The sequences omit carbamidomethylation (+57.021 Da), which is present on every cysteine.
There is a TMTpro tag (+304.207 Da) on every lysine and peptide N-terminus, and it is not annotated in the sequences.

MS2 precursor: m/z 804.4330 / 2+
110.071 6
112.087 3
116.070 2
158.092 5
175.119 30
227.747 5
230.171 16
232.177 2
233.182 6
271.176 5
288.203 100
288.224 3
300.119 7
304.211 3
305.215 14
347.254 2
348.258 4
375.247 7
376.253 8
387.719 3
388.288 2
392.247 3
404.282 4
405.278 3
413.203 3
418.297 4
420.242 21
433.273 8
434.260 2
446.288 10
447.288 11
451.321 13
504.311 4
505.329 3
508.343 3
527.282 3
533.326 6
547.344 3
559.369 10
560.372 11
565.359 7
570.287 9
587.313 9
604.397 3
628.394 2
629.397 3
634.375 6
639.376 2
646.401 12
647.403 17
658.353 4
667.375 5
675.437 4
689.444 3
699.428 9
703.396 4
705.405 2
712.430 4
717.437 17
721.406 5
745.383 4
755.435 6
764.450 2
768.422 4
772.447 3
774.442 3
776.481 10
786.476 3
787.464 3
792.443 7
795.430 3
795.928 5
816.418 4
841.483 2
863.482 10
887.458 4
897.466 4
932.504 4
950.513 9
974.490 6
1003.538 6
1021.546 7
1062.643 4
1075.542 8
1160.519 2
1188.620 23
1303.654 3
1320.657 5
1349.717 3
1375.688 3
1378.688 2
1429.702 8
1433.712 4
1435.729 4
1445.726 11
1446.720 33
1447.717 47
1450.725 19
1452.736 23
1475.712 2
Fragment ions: 175.12 = y1 +R, 288.20 = y2 +L, 587.31 = y5 +PSD, 658.35 = y6 +A, 745.38 = y7 +S, 816.42 = y8 +A, 887.46 = y9 +A, 974.49 = y10 +S, 1075.54 = y11 +T, 1188.62 = y12 +L, 420.24 = b1 +D, 533.33 = b2 +L, 634.38 = b3 +T, 721.41 = b4 +S, 792.44 = b5 +A, 863.48 = b6 +A, 950.51 = b7 +S, 1021.55 = b8 +A, 1320.66 = b11 +PSD, 158.09 = y1-NH3, 271.18 = y2-NH3, 570.29 = y5-NH3, 703.40 = b4-H2O, 932.50 = b7-H2O, 1003.54 = b8-H2O, 392.25 = a1, 505.33 = a2, 764.45 = a5, 795.43 = parent-H2O++, 300.12 = internal PSD, 413.20 = internal PSDL, 112.09 = Imm-R-NH3, 305.22 = intact tag, 795.93 = parent-H2O++ isotope
What it could be:
#1 DLTSAASAPSDLR, probability 0.99
Matched intensity: 43%; Bond coverage: 10 of 12; Residues whose order the peaks leave open: P9-D11

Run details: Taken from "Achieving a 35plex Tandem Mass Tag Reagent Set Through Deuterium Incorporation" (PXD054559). Sample source (organism): Homo sapiens. Conditions of this sample: material: cells. The digest was prepared with trypsin. Fragmentation mode: HCD.